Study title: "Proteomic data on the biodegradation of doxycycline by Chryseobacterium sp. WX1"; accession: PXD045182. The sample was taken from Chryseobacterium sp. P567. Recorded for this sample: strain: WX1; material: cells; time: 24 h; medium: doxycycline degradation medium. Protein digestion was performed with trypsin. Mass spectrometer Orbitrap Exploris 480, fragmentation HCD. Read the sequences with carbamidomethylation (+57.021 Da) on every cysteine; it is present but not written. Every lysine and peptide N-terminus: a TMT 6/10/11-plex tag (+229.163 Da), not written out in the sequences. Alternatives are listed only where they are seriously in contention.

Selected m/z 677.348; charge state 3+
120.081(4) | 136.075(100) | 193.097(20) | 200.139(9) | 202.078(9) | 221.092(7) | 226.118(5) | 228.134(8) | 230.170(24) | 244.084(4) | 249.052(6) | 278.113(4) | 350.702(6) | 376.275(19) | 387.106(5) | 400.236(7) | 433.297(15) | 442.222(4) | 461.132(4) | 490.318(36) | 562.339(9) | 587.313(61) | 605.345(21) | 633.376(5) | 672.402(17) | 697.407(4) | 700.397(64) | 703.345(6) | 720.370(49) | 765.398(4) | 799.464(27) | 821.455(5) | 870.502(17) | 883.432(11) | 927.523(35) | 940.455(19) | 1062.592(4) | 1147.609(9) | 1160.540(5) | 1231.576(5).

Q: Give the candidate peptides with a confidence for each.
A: GWNIVAGYGYN[Deamidated]DNK
Assignment confidence: very high, 99%

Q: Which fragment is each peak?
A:
mz,ion
136.075,Imm-Y
193.097,internal GY-28
200.139,internal NI-28
221.092,internal GY
228.134,internal NI
230.170,cleaved tag
278.113,internal GYG
376.275,y1
442.222,y5(2+)
490.318,y2
587.313,b3
605.345,y3
672.402,a4
700.397,b4
703.345,y4-17
720.370,y4
799.464,b5
870.502,b6
883.432,y5
927.523,b7
940.455,y6
1147.609,b9
1160.540,y8
1231.576,y9

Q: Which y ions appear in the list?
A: y1, y2, y3, y4, y5, y6, y8 and y9.

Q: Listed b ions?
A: b3, b4, b5, b6, b7 and b9.